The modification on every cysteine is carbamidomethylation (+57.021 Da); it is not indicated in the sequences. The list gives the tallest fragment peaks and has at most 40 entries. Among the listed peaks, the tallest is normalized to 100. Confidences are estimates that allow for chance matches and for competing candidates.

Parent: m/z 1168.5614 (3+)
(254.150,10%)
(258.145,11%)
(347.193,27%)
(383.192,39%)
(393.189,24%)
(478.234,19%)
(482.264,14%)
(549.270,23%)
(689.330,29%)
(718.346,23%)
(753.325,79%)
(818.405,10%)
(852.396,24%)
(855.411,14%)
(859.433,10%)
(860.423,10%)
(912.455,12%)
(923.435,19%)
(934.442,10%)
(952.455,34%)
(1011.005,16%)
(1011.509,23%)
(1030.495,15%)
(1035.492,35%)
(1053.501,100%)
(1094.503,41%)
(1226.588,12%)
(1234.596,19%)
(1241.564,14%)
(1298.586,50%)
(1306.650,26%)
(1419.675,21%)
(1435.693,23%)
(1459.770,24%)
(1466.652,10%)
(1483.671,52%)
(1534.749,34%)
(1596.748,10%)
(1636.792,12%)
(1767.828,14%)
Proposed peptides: {"TPGHPEYGLTPGVEVTTGNLGQGFGNAVGM[Oxidation]AMAEK": 0.99}
Mods: oxidation on M30 | Formula: C151H235N41O51S2 | Monoisotopic mass: 3502.6497 Da | Mass error: +3.6 ppm | Explained intensity: 92% | Bonds covered: 19 of 34 | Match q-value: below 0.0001 | Protein: Transketolase (tkt, O67642) | Organism: Aquifex aeolicus | Residues the ladder does not order: T1-H4, P5-L9, P11-V13, G18-N19, G21-Q22, G25-N26, G29-M30, A33-K35
What each peak is:
1053.501 → b10
753.325 → y7
1483.671 → y15
1298.586 → y13
1094.503 → y11
383.192 → internal-PGVE
1035.492 → b10-H2O
1534.749 → b15
952.455 → b9
689.330 → y7-CH4SO
347.193 → y3
1306.650 → b13
393.189 → b4
852.396 → y8
1435.693 → b14
718.346 → b14++
549.270 → y5
1011.509 → b20++ M+1
1419.675 → y15-CH4SO
1234.596 → y13-CH4SO
478.234 → y4
923.435 → y9
1011.005 → b20++
1030.495 → y11-CH4SO
1241.564 → y12
1767.828 → y18
482.264 → internal-PGVEV
258.145 → y2-H2O
934.442 → b9-H2O
818.405 → b16++
1596.748 → y16
1466.652 → y15-NH3
254.150 → internal-PGV
859.433 → y9-CH4SO

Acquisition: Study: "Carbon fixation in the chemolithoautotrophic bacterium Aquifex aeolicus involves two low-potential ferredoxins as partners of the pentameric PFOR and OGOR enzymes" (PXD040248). The sample material stems from Aquifex aeolicus. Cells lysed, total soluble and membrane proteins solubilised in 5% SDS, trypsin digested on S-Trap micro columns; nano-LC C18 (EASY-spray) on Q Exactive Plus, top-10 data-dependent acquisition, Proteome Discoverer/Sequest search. Experimental condition: strain: VF5; material: cells; medium: SME mineral medium with thiosulfate under H2/CO2; time: late exponential phase; extract: total protein extract (5% SDS), S-Trap digestion. Digestion enzyme: trypsin. Fragment ions were generated by HCD.